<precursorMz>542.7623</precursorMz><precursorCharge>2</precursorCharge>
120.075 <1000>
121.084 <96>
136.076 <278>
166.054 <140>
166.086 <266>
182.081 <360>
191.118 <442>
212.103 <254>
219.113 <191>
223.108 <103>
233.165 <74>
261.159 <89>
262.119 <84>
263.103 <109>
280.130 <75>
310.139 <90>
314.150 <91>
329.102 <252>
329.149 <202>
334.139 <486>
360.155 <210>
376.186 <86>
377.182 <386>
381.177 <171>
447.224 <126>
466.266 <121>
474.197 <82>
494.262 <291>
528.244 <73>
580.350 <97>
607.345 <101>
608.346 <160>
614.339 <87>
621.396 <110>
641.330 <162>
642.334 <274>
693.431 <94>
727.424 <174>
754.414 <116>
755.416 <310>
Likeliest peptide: AFDLFNPNF
Estimated confidence: very strong, 99%
Not ruled out: none
Modified residues: none | Chemical formula: C53H69N11O14 | Calculated mass: 1083.5025 Da | Error: +6.9 ppm | Explained intensity: 32% | Bonds covered: 6 of 8 | Protein match: Small ribosomal subunit protein mS23 (MRPS23, Q9Y3D9) | Location: 84-92
Ions assigned:
| m/z | ion |
|---|---|
| 166.086 | y1 |
| 191.118 | a2 |
| 219.113 | b2 |
| 262.119 | y2-H2O |
| 263.103 | y2-NH3 |
| 280.130 | y2 |
| 334.139 | b3 |
| 360.155 | y3-NH3 |
| 376.186 | int FDL |
| 377.182 | y3 |
| 447.224 | b4 |
| 474.197 | y4-NH3 |

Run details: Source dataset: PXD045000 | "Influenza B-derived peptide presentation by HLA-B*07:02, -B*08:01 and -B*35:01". The sample derives from Homo sapiens. Recorded for this sample: strain: C1R.B*35:01; material: B-lymphoblastoid cells; genotype: transfected with HLA-B*35:01; treatment: uninfected; extract: HLA class I peptides immunopurified with W6/32 antibody; fraction: pool 3. The peptides under study were measured in the absence of a protease digestion step. Tandem mass spectra were obtained on Q Exactive.